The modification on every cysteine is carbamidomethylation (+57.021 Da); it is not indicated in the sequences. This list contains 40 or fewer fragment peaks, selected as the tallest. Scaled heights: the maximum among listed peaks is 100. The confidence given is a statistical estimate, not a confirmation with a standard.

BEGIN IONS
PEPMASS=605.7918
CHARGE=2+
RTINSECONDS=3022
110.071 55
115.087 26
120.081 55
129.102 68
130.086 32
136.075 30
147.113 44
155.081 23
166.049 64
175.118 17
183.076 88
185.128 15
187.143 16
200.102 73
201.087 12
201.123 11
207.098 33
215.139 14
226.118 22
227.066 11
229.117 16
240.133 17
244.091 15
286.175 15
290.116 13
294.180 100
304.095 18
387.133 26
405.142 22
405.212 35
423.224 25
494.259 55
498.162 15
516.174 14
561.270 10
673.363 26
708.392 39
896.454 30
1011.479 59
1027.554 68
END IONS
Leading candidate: AQN(deam)GMTLAEFK (high)
Mods: deamidation on N3
Formula: C52H83N13O18S
Monoisotopic mass: 1209.5700 Da
Precursor error: -0.8 ppm
Bond coverage: 7 of 10
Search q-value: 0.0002
Source protein: PpiC domain-containing protein (HMPREF9195_00652, A0AA87NS34)
Location: 132-142
Measured neutral mass: 1209.569 Da
Peak identities:
147.113: y1 +K
294.180: y2 +F
423.224: y3 +E
494.259: y4 +A
708.392: y6 +TL
896.454: y8 +GM
1011.479: y9 +N(deam)
200.102: b2 +AQ
129.102: y1-H2O
130.086: y1-NH3
405.212: y3-H2O
561.270: y10-H2O++
183.076: b2-NH3
185.128: int(LA)
187.143: int(TL-CO)
201.087: int(AE)
215.139: int(TL)
244.091: int(QN(deam))
286.175: int(TLA)
290.116: int(GMT)
304.095: int(N(deam)GM)
405.142: int(N(deam)GMT)
120.081: imm(F)

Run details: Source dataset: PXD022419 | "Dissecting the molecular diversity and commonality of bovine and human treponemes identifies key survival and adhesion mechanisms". The sample: material: cell pellet. The peptides result from digestion with trypsin. The data come from Q Exactive.